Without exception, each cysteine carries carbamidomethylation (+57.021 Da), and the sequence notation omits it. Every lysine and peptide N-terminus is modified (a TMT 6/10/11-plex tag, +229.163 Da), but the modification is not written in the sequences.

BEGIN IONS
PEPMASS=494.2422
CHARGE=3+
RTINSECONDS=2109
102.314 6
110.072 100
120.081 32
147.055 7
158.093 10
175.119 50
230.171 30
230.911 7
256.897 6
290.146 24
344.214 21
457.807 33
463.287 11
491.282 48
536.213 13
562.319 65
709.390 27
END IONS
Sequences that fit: {"NFAFVHMDDR": 0.99}
Modifications: only the fixed ones; Formula: C63[13C]4H98N17[15N]O18S; Calculated monoisotopic mass: 1479.7132 Da; Mass error: -5.7 ppm; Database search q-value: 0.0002; Observed mass: 1479.705 Da
Ions assigned:
ion	m/z
imm. H	110.072
imm. F	120.081
y1-17	158.093
y1	175.119
cleaved tag	230.171
y2	290.146
b1	344.214
a2	463.287
b2	491.282
y4	536.213
b3	562.319
b4	709.390

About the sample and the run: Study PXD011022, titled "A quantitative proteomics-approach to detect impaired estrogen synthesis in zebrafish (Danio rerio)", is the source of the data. Organism: Danio rerio. Recorded for this sample: material: testis; time: 21 days exposure. Digestion protease: trypsin. Note that the instrument was Q Exactive.